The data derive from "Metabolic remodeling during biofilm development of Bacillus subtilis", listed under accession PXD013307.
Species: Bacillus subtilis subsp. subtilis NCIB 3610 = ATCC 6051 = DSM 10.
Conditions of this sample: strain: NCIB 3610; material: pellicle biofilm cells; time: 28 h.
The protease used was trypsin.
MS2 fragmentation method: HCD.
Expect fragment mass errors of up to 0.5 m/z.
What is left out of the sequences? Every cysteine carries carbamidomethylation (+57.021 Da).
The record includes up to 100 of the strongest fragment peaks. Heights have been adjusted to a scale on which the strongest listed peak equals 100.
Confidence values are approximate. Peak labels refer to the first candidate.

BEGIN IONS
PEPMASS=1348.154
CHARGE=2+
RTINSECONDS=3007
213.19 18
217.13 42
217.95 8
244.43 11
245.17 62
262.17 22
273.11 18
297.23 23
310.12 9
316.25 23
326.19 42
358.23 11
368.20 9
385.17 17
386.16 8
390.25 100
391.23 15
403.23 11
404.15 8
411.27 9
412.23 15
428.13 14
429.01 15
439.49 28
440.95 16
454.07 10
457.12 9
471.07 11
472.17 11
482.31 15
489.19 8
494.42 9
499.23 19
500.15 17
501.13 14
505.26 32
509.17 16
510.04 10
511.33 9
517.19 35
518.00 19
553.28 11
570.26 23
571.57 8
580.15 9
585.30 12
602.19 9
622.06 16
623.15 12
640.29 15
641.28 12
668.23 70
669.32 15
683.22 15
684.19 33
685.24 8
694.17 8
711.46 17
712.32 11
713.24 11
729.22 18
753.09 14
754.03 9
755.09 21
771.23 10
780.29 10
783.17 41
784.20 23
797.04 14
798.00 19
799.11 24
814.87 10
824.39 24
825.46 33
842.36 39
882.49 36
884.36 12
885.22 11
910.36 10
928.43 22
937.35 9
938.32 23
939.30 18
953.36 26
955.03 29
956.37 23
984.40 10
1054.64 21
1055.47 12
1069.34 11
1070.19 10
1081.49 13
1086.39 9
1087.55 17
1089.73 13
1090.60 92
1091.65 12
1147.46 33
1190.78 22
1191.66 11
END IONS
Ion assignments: 390.25 = y3 +SRK, 505.26 = y4 +D, 668.23 = y5 +Y, 783.17 = y6 +D, 882.49 = y7 +V, 953.36 = y8 +A, 1054.64 = y9 +T, 1147.46 = y20++, 1190.78 = y21++ +S, 245.17 = b2 +ML, 316.25 = b3 +A, 403.23 = b4 +S, 517.19 = b5 +N, 729.22 = b7 +PD, 842.36 = b8 +L, 1086.39 = b10 +LM, 385.17 = b4-H2O, 499.23 = b5-H2O, 824.39 = b8-H2O, 825.46 = b8-NH3, 937.35 = b9-H2O, 938.32 = b9-NH3, 1069.34 = b10-NH3, 217.13 = a2, 489.19 = a5, 391.23 = y3 iso1, 669.32 = y5 iso1, 784.20 = y6 iso1, 1055.47 = y9 iso1
Likeliest peptide: MLASNPDLLMLDEPTTAVDYDSRK (very high, 99%)
Formula: C115H187N29O41S2
Calculated mass: 2694.2881 Da
Bonds covered: 14 of 23
Observed mass: 2694.293 Da
Order not fixed by the main ion series: M1-L2, P6-D7, L9-M10, L11-T15, S22-K24